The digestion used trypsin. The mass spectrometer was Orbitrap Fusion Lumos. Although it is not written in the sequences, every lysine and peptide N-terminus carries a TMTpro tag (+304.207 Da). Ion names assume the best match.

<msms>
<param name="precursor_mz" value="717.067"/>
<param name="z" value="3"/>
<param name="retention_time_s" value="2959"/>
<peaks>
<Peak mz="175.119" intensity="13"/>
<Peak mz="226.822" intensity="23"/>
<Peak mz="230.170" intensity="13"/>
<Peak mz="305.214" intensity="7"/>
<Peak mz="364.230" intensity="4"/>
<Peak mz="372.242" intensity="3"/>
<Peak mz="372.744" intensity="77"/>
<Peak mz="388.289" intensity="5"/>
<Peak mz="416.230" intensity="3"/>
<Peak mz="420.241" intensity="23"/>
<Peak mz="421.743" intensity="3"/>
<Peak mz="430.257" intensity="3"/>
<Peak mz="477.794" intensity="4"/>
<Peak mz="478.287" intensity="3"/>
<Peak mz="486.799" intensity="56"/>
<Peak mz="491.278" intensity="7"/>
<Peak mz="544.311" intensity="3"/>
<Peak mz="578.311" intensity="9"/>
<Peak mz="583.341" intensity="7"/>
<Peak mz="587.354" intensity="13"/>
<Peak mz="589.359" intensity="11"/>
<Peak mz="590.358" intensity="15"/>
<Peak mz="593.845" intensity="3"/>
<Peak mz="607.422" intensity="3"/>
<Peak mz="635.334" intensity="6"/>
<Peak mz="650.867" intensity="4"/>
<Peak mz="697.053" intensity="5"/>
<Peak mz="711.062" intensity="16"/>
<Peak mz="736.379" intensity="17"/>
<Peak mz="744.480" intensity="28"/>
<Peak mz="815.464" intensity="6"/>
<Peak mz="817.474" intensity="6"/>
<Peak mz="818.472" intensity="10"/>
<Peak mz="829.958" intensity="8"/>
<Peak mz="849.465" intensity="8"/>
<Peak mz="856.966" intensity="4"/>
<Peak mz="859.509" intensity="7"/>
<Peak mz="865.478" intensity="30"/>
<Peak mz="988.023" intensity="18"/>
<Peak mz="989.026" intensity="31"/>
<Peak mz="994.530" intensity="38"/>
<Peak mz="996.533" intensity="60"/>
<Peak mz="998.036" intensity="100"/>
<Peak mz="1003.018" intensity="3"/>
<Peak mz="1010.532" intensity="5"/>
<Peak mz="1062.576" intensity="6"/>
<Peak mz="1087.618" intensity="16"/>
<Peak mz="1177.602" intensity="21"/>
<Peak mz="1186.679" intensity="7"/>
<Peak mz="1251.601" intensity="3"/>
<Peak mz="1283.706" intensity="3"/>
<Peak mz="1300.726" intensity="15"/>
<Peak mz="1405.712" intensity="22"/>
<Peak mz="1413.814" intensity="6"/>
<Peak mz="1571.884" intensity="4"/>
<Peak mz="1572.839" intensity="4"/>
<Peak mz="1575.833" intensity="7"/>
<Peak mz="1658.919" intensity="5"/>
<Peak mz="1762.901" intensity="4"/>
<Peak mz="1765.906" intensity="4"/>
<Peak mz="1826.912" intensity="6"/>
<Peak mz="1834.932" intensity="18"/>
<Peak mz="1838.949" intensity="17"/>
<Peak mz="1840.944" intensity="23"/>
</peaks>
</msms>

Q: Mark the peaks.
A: y1+ 175.119 | intact tag 305.214 | y3-NH3++ 364.230 | y3++ 372.744 | b1+ 420.241 | y4-NH3++ 421.743 | y4++ 430.257 | y5-H2O++ 477.794 | y5-NH3++ 478.287 | y5++ 486.799 | b2+ 491.278 | y6++ 544.311 | b3+ 578.311 | y7++ 593.845 | y2+ 607.422 | b4+ 635.334 | y8++ 650.867 | precursor-H2O+++ 711.062 | b5+ 736.379 | y3+ 744.480 | y12++ 829.958 | b6+ 849.465 | y13-NH3++ 856.966 | y4+ 859.509 | y13++ 865.478 | b8+ 1062.576 | y6+ 1087.618 | b9+ 1177.602 | y7+ 1186.679 | y8-NH3+ 1283.706 | y8+ 1300.726 | b11+ 1405.712 | y9+ 1413.814 | y11+ 1571.884 | y12+ 1658.919

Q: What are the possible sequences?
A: DASGTINVDIDHKR, 0.99